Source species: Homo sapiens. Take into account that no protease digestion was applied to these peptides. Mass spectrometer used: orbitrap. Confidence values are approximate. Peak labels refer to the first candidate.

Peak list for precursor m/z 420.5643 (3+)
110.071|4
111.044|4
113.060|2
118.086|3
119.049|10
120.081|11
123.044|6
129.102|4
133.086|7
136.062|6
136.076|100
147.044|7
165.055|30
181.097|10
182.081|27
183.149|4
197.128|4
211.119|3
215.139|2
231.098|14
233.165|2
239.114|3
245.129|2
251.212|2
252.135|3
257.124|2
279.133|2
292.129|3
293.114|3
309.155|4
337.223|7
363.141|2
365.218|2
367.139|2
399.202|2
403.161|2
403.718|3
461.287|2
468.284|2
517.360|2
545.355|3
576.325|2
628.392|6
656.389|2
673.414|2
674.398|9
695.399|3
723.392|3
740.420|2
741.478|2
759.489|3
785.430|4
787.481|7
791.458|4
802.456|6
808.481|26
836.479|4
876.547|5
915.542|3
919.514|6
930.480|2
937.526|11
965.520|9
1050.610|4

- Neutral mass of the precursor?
  1258.671 Da [(m/z − 1.00728) × 3].

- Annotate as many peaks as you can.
  182.08 -> y1 +Y, 292.13 -> b2 +YQ, 576.33 -> b4 +KR, 723.39 -> b5 +F, 836.48 -> b6 +I, 965.52 -> b7 +E, 695.40 -> a5, 808.48 -> a6, 937.53 -> a7, 545.36 -> internal KRFI, 120.08 -> Imm-F, 136.08 -> Imm-Y

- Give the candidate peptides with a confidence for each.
  #1 YQKRFIELY, probability 0.99

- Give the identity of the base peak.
  Peak at m/z 136.076, assigned Imm-Y: the immonium ion of tyrosine.

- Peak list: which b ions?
  b2, b4, b5, b6 and b7.